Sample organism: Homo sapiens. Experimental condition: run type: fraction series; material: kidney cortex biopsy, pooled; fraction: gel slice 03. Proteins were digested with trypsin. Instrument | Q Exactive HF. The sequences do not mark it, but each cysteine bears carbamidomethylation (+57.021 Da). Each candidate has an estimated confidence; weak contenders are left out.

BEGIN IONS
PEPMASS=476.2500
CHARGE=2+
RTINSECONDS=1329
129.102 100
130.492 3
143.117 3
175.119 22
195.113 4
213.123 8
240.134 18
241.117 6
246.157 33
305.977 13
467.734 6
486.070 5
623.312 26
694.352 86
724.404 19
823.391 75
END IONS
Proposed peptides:
#1 KEAFTEAR [confident]
Calculated mass: 950.4821 Da
Mass error: +3.5 ppm
Intensity explained: 64%
Backbone bonds with an ion: 5 of 7
Observed mass: 950.485 Da
Marked peaks: 694.352 y6; 823.391 y7; 246.157 y2; 623.312 y5; 175.119 y1; 240.134 b2-H2O; 467.734 precursor-NH3^2; 241.117 b2-NH3